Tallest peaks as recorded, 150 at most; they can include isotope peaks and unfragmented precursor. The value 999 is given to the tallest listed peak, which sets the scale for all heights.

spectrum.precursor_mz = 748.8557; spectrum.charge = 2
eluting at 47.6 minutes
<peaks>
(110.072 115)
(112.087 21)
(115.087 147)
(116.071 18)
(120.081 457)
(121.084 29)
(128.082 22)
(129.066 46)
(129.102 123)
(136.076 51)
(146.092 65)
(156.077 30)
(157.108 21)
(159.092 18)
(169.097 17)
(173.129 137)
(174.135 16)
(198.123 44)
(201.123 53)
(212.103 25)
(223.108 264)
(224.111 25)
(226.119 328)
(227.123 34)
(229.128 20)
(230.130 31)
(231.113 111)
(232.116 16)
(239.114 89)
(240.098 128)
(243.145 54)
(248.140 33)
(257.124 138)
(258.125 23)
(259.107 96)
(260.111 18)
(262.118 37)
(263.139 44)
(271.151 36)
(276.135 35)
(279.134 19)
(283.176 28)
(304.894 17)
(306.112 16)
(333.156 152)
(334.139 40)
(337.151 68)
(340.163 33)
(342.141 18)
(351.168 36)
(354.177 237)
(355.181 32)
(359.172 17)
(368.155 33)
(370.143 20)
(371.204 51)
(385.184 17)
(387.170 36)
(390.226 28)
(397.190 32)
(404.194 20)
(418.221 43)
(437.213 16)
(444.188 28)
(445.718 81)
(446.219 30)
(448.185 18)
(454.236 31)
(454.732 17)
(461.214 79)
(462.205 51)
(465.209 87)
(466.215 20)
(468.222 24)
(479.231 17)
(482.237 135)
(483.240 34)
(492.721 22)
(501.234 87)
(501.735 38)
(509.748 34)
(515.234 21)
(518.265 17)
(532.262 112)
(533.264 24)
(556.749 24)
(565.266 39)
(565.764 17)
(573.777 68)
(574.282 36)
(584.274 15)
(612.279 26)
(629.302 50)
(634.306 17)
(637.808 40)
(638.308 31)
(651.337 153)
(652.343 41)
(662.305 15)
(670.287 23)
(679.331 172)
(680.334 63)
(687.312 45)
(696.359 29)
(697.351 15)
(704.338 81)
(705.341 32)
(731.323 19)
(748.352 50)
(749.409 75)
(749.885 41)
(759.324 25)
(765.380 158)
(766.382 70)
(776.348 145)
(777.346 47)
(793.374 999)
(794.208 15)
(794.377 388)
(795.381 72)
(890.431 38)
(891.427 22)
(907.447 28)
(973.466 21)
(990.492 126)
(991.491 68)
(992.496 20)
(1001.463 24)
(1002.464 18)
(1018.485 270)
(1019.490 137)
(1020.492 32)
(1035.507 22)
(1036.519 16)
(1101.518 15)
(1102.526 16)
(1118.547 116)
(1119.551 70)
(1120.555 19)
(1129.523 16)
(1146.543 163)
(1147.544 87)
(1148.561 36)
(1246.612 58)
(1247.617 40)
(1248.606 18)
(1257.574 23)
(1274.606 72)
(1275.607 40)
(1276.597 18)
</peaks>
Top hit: RNFNFNPQQQFG
Estimated confidence: confident, 99%
Mods: none; Mass error: +0.8 ppm; Cleavages seen: 9 of 11; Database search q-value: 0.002; Source protein: DUF4794 domain-containing protein (HERILL_LOCUS11952, A0A7R8UYM0); Protein's organism: Hermetia illucens; Order not shown by the fragments: R1-N2, F11-G12
Ions assigned: 112.087 (Imm-R-NH3); 120.081 (Imm-F); 121.084 (Imm-F iso1); 198.123 (internal PQ-CO); 212.103 (internal NP); 223.108 (y2); 224.111 (y2 iso1); 226.119 (internal PQ); 227.123 (internal PQ iso1); 229.128 (internal QQ-CO); 248.140 (internal QF-CO); 257.124 (internal QQ); 258.125 (internal QQ iso1); 262.118 (internal NF); 271.151 (b2); 276.135 (internal QF); 333.156 (y3-H2O); 334.139 (y3-NH3); 340.163 (internal NPQ); 351.168 (y3); 354.177 (internal PQQ); 355.181 (internal PQQ iso1); 359.172 (internal FNP); 385.184 (internal QQQ); 390.226 (a3); 397.190 (b6++); 404.194 (internal QQF); 418.221 (b3); 445.718 (b7++); 446.219 (b7++ iso1); 461.214 (y4-H2O); 462.205 (y4-NH3); 468.222 (internal NPQQ); 479.231 (y4); 482.237 (internal PQQQ); 483.240 (internal PQQQ iso1); 501.234 (b8-NH3++); 501.735 (b8-NH3++ iso1); 509.748 (b8++); 515.234 (b4-NH3); 532.262 (b4); 533.264 (b4 iso1); 565.266 (b9-NH3++); 565.764 (b9-NH3++ iso1); 573.777 (b9++); 574.282 (b9++ iso1); 629.302 (internal PQQQF); 637.808 (b10++); 638.308 (b10++ iso1); 651.337 (a5); 652.343 (a5 iso1); 662.305 (b5-NH3); 679.331 (b5); 680.334 (b5 iso1); 687.312 (y6-NH3); 704.338 (y6); 705.341 (y6 iso1); 765.380 (a6); 766.382 (a6 iso1); 776.348 (b6-NH3); 777.346 (b6-NH3 iso1); 793.374 (b6); 794.377 (b6 iso1); 795.381 (b6 iso2); 890.431 (b7); 891.427 (b7 iso1); 990.492 (a8); 991.491 (a8 iso1); 992.496 (a8 iso2); 1001.463 (b8-NH3); 1002.464 (b8-NH3 iso1); 1018.485 (b8); 1019.490 (b8 iso1); 1020.492 (b8 iso2); 1118.547 (a9); 1119.551 (a9 iso1); 1120.555 (a9 iso2); 1129.523 (b9-NH3); 1146.543 (b9); 1147.544 (b9 iso1); 1246.612 (a10); 1247.617 (a10 iso1); 1257.574 (b10-NH3); 1274.606 (b10); 1275.607 (b10 iso1)

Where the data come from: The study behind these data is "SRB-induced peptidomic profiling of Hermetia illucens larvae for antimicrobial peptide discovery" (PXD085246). The sample was obtained from Hermetia illucens. Recorded for this sample: material: whole larvae; time: fifth-instar larvae, 24 h after challenge; treatment: untreated control; extract: 8 M urea lysate, ultrafiltration filtrate (peptides). The peptides were not produced by a protease digestion step. Instrument: Q Exactive HF-X; fragmentation: HCD.